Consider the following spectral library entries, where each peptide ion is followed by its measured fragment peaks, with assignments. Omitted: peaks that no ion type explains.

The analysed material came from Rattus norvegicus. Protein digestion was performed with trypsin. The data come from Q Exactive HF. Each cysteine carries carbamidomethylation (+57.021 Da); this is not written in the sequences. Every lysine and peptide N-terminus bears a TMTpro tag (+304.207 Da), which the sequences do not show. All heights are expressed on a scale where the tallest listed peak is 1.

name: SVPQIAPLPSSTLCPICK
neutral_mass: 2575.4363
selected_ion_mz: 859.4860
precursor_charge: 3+
305.21 ... 0.15 (tag ion)
392.25 ... 0.12 (b1)
451.32 ... 0.41 (y1)
491.31 ... 0.54 (b2)
611.35 ... 0.42 (y2)
716.43 ... 0.73 (b4)
724.44 ... 0.10 (y3)
821.49 ... 1.00 (y4)
829.51 ... 0.50 (b5)
900.55 ... 0.84 (b6)
981.52 ... 0.42 (y5)
1110.68 ... 0.27 (b8)
1466.77 ... 0.18 (y10)
Reliability: 99%

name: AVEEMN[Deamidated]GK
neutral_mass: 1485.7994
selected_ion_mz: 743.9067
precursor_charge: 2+
305.21 ... 0.39 (tag ion)
348.26 ... 0.27 (a1)
376.25 ... 0.49 (b1)
451.32 ... 0.29 (y1)
475.32 ... 0.28 (b2)
508.34 ... 1.00 (y2)
604.36 ... 0.25 (b3)
623.37 ... 0.45 (y3)
733.40 ... 0.44 (b4)
754.41 ... 0.23 (y4)
864.45 ... 0.15 (b5)
865.45 ... 0.17 (y5-18)
883.45 ... 0.17 (y5)
979.47 ... 0.24 (b6)
1012.49 ... 0.17 (y6)
1111.56 ... 0.16 (y7)
Reliability: 99%